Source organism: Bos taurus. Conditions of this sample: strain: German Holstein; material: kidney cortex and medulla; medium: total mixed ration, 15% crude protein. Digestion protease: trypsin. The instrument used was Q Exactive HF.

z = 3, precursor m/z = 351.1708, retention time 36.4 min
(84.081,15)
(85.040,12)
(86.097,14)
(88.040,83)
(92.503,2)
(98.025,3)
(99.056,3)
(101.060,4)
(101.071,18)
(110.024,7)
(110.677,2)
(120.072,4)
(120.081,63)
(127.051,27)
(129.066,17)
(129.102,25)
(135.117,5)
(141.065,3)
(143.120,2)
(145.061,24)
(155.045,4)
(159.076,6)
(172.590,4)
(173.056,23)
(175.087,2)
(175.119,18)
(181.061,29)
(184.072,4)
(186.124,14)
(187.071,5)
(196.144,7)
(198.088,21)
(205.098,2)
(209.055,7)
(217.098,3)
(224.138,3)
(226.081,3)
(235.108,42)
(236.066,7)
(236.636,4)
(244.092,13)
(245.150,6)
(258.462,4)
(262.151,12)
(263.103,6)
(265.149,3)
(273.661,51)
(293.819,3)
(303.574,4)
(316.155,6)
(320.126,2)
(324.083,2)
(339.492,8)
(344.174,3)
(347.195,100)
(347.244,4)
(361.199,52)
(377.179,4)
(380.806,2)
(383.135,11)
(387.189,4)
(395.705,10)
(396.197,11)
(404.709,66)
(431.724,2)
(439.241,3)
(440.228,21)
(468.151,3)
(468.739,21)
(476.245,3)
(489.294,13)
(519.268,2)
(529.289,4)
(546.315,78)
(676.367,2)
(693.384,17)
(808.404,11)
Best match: DGADFGKWR, probability 99%
PTMs: none | Elemental formula: C47H66N14O14 | Monoisotopic mass: 1050.4883 Da | Precursor mass error: +2.2 ppm | Bond coverage: 8 of 8 | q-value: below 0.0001 | Protein: Fructose-bisphosphate aldolase B (ALDOB, Q3T0S5) | Protein positions: 141-149 | Observed mass: 1050.491 Da | Residues the ladder does not order: none
Assignments:
- y1, 175.119
- y2, 361.199
- y3, 489.294
- y3^2, 245.150
- y4, 546.315
- y4^2, 273.661
- y5, 693.384
- y5^2, 347.195
- y6, 808.404
- y6^2, 404.709
- y7^2, 440.228
- y7^3, 293.819
- y8^2, 468.739
- b2, 173.056
- b3, 244.092
- y2-17, 344.174
- y2-17^2, 172.590
- y3-17^2, 236.636
- y4-17, 529.289
- y4-17^2, 265.149
- y6-18^2, 395.705
- y6-17^2, 396.197
- b2-18, 155.045
- b3-18, 226.081
- a1, 88.040
- a2, 145.061
- internal-GA-28, 101.071
- internal-GA, 129.066
- internal-AD-28, 159.076
- internal-GK, 186.124
- internal-AD, 187.071
- internal-FG, 205.098
- internal-DF-28, 235.108
- internal-DF, 263.103
- internal-DFG, 320.126
- internal-FGKW, 519.268
- imm K-17, 84.081
- imm F, 120.081